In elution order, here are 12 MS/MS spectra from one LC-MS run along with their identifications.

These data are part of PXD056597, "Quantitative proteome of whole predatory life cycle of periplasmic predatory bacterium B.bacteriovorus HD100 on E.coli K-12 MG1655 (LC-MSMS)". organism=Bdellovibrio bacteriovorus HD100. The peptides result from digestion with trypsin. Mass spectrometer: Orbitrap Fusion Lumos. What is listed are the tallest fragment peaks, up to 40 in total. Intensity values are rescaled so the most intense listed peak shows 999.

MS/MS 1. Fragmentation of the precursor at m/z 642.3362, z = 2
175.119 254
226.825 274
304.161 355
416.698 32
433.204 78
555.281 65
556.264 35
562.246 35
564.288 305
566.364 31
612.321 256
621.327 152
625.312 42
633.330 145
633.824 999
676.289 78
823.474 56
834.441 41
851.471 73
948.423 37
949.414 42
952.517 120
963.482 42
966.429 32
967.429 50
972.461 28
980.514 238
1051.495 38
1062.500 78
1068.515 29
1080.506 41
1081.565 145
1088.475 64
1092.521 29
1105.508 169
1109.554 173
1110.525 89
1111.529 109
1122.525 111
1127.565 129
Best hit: (+304.21)-FRNEEER [99%]
Elemental formula: C48[13C]7H87N15[15N]2O18; Theoretical neutral mass: 1282.6591 Da; From protein: Fructose-1,6-bisphosphatase (glpX, Q6MLT6); Order not shown by the fragments: none
Fragment annotation:
- precursor-NH3^2+, 633.824
- y2, 304.161
- y1, 175.119
- b5, 980.514
- b6, 1109.554
- a6, 1081.565
- precursor-H2O^2+, 633.330
- a5, 952.517
- y3, 433.204
- y5, 676.289
- b4, 851.471
- b6^2+, 555.281
- a4, 823.474
- b5-NH3, 963.482
- b4-NH3, 834.441
- y4, 562.246
- y6^2+, 416.698
- b6-NH3, 1092.521

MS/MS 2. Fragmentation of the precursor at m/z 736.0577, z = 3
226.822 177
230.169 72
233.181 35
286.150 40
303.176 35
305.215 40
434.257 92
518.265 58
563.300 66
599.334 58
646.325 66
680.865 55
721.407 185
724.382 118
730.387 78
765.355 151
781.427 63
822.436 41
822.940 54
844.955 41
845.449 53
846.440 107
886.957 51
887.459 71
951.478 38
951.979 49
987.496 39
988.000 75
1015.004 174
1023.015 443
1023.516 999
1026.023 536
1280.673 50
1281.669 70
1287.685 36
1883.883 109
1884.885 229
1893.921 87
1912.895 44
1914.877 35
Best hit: (+304.21)-EESDK(+304.21)YSIQSQQR [99%]
Elemental formula: C81[13C]14H154N22[15N]4O33; Theoretical neutral mass: 2205.1523 Da; From protein: AtoB protein (atoB, Q6MQQ6); Order not shown by the fragments: S3-D4, S10-Q11, Q12-R13
Fragment annotation:
- y9^2+, 721.407
- b4, 765.355
- b7^2+, 724.382
- y7, 846.440
- b1, 434.257
- precursor-NH3^3+, 730.387
- y12^2+ M+1, 887.459
- b2, 563.300
- y5, 646.325
- y4, 518.265
- b5^2+, 599.334
- b6^2+, 680.865
- y11^2+ M+1, 822.940
- b9^2+ M+1, 845.449
- y12^2+, 886.957
- b9^2+, 844.955
- y11^2+, 822.436
- y2-NH3, 286.150
- intact tag, 305.215
- y2, 303.176

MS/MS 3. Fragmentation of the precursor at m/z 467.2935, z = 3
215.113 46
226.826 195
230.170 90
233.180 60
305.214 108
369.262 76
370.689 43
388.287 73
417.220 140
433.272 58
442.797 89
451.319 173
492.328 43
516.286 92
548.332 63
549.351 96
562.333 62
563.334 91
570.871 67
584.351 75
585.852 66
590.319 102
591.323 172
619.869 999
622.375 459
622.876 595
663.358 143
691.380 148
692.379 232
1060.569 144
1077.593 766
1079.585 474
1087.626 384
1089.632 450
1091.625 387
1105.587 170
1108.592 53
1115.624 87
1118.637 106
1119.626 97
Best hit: (+304.21)-K(+304.21)FVGGAGR [90%]
Elemental formula: C51[13C]14H108N14[15N]4O15; Theoretical neutral mass: 1398.8593 Da; From protein: 6-hydroxymethylpterin diphosphokinase MptE-like domain-containing protein (Bd1677, Q6MMF6); Order not shown by the fragments: A6-R8
Fragment annotation:
- y7, 663.358
- y5, 417.220
- intact tag, 305.214
- b5^2+, 549.351
- y6, 516.286
- b2^2+, 442.797
- b1^2+, 369.262
- y2-NH3, 215.113
- b3^2+, 492.328

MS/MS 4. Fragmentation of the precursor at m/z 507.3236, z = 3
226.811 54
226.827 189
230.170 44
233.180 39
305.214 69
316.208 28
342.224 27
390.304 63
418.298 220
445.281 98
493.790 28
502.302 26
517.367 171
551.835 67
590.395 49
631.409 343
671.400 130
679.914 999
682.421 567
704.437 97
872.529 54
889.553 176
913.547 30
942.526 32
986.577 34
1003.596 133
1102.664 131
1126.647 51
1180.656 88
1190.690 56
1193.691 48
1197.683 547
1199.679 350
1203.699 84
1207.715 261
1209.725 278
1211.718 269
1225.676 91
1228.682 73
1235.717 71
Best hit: (+304.21)-LVNPANK(+304.21)R [99%]
Elemental formula: C55[13C]14H120N16[15N]4O17; Theoretical neutral mass: 1518.9491 Da; From protein: succinate dehydrogenase (sdhA, Q6MRQ0); Order not shown by the fragments: P4-N6, K7-R8
Fragment annotation:
- b3, 631.409
- b1, 418.298
- y5, 889.553
- b2, 517.367
- y6, 1003.596
- y7, 1102.664
- y5^2+, 445.281
- y3-NH3, 704.437
- intact tag, 305.214
- y7^2+, 551.835
- a1, 390.304
- y5-NH3, 872.529
- y2-NH3, 590.395
- y6-NH3, 986.577
- b6, 913.547
- y6-NH3^2+, 493.790
- y6^2+, 502.302

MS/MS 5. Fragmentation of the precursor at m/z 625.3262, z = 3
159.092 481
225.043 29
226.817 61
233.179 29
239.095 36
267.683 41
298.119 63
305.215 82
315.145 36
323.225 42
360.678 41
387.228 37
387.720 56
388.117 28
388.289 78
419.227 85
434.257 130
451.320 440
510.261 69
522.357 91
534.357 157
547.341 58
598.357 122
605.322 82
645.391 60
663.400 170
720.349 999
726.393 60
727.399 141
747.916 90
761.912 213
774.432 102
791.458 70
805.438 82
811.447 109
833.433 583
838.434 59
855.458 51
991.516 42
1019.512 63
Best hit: (+304.21)-EGNDLWQEM(+15.99)K(+304.21) [99%]
Elemental formula: C69[13C]14H130N16[15N]4O26S; Theoretical neutral mass: 1872.9537 Da; From protein: ATP synthase subunit beta (atpD, Q6MGM7); Order not shown by the fragments: G2-N3
Fragment annotation:
- b4, 720.349
- b5, 833.433
- W immonium, 159.092
- y1, 451.320
- y3-CH4SO, 663.400
- y2-CH4SO, 534.357
- y3, 727.399
- b1, 434.257
- y2, 598.357
- y4-H2O^2+, 419.227
- b3, 605.322
- a5, 805.438
- intact tag, 305.215
- y4-CH4SO, 791.458
- b6, 1019.512
- y4-NH3, 838.434
- y4, 855.458
- a6, 991.516
- internal WQ, 315.145

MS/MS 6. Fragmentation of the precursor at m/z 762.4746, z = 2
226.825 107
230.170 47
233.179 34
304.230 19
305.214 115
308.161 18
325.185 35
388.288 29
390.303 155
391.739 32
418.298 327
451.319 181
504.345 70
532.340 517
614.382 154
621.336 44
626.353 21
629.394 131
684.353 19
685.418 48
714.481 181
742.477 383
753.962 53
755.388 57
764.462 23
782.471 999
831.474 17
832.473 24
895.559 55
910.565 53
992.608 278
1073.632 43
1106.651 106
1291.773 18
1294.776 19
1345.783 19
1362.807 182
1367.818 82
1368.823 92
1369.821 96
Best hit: (+304.21)-LNPLPAYK(+304.21) [99%]
Elemental formula: C60[13C]14H120N12[15N]4O17; Theoretical neutral mass: 1522.9368 Da; From protein: Soluble lytic murein transglycosylase (Bd1285, Q6MNH0); Order not shown by the fragments: none
Fragment annotation:
- y4, 782.471
- b2, 532.340
- b4, 742.477
- b1, 418.298
- y6, 992.608
- y1, 451.319
- a4, 714.481
- a1, 390.303
- y2, 614.382
- b3, 629.394
- intact tag, 305.214
- y7, 1106.651
- a2, 504.345
- y5, 895.559
- b6, 910.565
- precursor-NH3^2+, 753.962
- y3, 685.418
- b7, 1073.632
- internal NPL, 325.185
- y4^2+, 391.739
- y4-H2O, 764.462

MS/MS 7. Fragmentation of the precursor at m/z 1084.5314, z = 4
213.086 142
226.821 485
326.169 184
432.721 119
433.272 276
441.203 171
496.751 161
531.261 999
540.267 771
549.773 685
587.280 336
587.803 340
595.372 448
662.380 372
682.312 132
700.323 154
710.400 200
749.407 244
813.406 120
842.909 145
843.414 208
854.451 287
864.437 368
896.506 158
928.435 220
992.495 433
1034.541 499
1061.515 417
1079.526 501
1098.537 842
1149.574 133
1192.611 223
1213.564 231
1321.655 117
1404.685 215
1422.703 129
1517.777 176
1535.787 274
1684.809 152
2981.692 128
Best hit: (+304.21)-QTQSDQSIETLPTGGQSTAIDSTPLNFDPM(+15.99)GSDSGK(+304.21) [90%]
Elemental formula: C169[13C]14H294N44[15N]4O70S; Theoretical neutral mass: 4334.0993 Da; From protein: Peptidoglycan-associated lipoprotein (pal, Q6MQ51); Order not shown by the fragments: T2-Q3, P12-T23, P24-F27, P29-M30, G31-S32, S34-K36
Fragment annotation:
- y8, 1098.537
- y8^2+, 549.773
- b7, 1079.526
- y8-CH4SO, 1034.541
- y3, 595.372
- b6, 992.495
- b7-H2O, 1061.515
- b3, 662.380
- b5, 864.437
- internal PLNFD, 587.280
- y6, 854.451
- b1, 433.272
- b11, 1535.787
- b4, 749.407
- y9, 1213.564
- b8, 1192.611
- y15-NH3^2+, 928.435
- b10-H2O, 1404.685
- y13^2+ M+1, 843.414
- y4, 710.400
- b11-H2O, 1517.777
- y13, 1684.809
- y13^2+, 842.909
- internal DP, 213.086
- y9-CH4SO, 1149.574
- b10, 1422.703
- b9, 1321.655

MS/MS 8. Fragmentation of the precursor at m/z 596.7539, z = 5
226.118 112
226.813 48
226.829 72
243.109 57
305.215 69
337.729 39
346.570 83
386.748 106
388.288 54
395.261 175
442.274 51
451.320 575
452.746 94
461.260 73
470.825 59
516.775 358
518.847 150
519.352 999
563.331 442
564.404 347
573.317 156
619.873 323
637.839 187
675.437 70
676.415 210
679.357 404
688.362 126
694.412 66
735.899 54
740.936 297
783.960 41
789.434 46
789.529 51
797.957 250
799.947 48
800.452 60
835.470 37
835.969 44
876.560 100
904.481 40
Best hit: (+304.21)-HIYADQIETLLNQVPGK(+304.21)K(+304.21) [99%]
Elemental formula: C117[13C]21H226N28[15N]6O37; Theoretical neutral mass: 2978.7375 Da; From protein: Alpha/beta hydrolase (Bd0393, Q6MQR7); Order not shown by the fragments: I2-D5, L10-V14, G16-K17
Fragment annotation:
- y4^2+, 519.352
- y1, 451.320
- b9-H2O^2+, 679.357
- b6^2+, 516.775
- b8^2+, 637.839
- b7^2+, 573.317
- b9^2+, 688.362
- b5^2+, 452.746
- y4^3+, 346.570
- intact tag, 305.215
- y3^2+, 470.825
- internal NQ, 243.109
- b10-H2O^2+, 735.899
- b1, 442.274
- b5, 904.481

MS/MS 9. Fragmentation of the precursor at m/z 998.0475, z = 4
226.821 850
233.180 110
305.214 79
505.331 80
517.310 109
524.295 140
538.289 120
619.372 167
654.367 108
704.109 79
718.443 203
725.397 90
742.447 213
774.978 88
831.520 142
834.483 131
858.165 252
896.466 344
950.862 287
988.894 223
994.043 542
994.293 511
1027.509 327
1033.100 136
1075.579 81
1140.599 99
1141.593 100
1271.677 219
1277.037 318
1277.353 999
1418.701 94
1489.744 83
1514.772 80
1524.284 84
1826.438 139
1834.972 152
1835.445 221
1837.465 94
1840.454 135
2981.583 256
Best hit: (+304.21)-SLNVLLGK(+304.21)DEK(+304.21)DFEAYNLMGNAHTLQR [99%]
Elemental formula: C158[13C]21H289N41[15N]6O52S; Theoretical neutral mass: 3988.1662 Da; From protein: Probable O-linked GlcNAc transferase (Bd3840, Q6MGT2); Order not shown by the fragments: S1-L2, L6-D9, E10-K11, F13-E14, Y16-N17, G20-N21, T24-R27
Fragment annotation:
- y8, 896.466
- y9, 1027.509
- b15^3+, 858.165
- b12^3+, 742.447
- b4, 718.443
- b3, 619.372
- b25-H2O^2+, 1834.972
- b5, 831.520
- b14^3+, 834.483
- y4, 517.310
- y5, 654.367
- y10 M+1, 1141.593
- y10, 1140.599
- y6, 725.397
- b9^2+, 774.978
- y21-NH3^2+, 1514.772
- b2, 505.331
- intact tag, 305.214
- b11^3+, 704.109

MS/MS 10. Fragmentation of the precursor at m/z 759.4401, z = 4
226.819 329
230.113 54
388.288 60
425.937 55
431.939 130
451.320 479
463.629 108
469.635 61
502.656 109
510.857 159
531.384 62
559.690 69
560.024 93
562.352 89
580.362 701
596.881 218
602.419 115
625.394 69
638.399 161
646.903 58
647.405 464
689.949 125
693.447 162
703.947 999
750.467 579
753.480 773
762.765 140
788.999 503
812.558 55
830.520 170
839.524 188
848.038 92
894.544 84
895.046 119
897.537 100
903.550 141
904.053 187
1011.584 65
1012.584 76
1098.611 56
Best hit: (+304.21)-GLLK(+304.21)GDTLVATQMSNFGLEK(+304.21) [99%]
Elemental formula: C117[13C]21H231N27[15N]6O39S; Theoretical neutral mass: 3033.7354 Da; From protein: Phosphoglucosamine mutase (glmM, Q6MLS4); Order not shown by the fragments: G1-K4, G5-D6
Fragment annotation:
- b8^2+, 703.947
- b9^2+, 753.480
- y2, 580.362
- y4, 750.467
- b10^2+, 788.999
- y1, 451.320
- b7^2+, 647.405
- b6^2+, 596.881
- b11^2+, 839.524
- b12^2+ M+1, 904.053
- b11-H2O^2+, 830.520
- y3, 693.447
- b7-H2O^2+, 638.399
- b4^2+, 510.857
- b12^2+, 903.550
- b12-NH3^2+, 895.046
- y5, 897.537
- y2-H2O, 562.352
- b12-H2O^2+, 894.544
- b14^2+, 1012.584
- y6, 1011.584
- y7, 1098.611
- internal TQ, 230.113

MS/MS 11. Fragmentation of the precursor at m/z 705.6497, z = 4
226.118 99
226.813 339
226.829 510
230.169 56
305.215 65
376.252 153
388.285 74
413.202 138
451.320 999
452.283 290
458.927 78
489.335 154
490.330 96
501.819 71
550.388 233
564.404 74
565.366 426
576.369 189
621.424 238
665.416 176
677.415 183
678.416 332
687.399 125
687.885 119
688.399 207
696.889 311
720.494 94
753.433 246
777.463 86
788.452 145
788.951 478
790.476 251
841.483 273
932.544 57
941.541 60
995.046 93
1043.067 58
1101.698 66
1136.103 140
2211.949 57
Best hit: (+304.21)-FIPQLVVLSHNELSSDADVK(+304.21) [90%]
Elemental formula: C115[13C]14H209N27[15N]4O38; Theoretical neutral mass: 2818.5726 Da; From protein: Flagellar biosynthesis protein FlhA (flhA, Q6MI51); Order not shown by the fragments: P3-Q4, L5-V7, L8-E12, L13-S14, S15-A17
Fragment annotation:
- y1, 451.320
- b2, 565.366
- b1, 452.283
- b12^2+, 841.483
- b4, 790.476
- y2, 550.388
- y3, 665.416
- b7, 1101.698
- intact tag, 305.215
- b14^2+, 941.541
- b14-H2O^2+, 932.544

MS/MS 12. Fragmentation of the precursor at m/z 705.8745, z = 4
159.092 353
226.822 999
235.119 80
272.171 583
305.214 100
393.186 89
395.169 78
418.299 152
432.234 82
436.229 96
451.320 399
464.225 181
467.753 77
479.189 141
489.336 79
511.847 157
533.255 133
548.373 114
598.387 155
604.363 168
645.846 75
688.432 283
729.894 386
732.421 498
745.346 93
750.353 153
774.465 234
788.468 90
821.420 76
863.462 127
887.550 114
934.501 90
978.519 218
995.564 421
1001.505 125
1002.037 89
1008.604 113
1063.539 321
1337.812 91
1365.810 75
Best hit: (+304.21)-IADQMAEWLPASHAPNWFK(+304.21) [99%]
Elemental formula: C119[13C]14H196N28[15N]4O33S; Theoretical neutral mass: 2819.4714 Da; From protein: Hypothetical Membrane Spanning Protein (Bd0592, Q6MQ88); Order not shown by the fragments: W8-L9, P10-A11, S12-A14, P15-W17
Fragment annotation:
- b4, 732.421
- y5, 995.564
- y1, 451.320
- y10^2+, 729.894
- W immonium, 159.092
- b7, 1063.539
- internal PASHA, 464.225
- b3, 604.363
- y2, 598.387
- b1, 418.299
- b5, 863.462
- intact tag, 305.214
- b6, 934.501
- internal PASH, 393.186
- b2, 489.336
- y8^2+, 645.846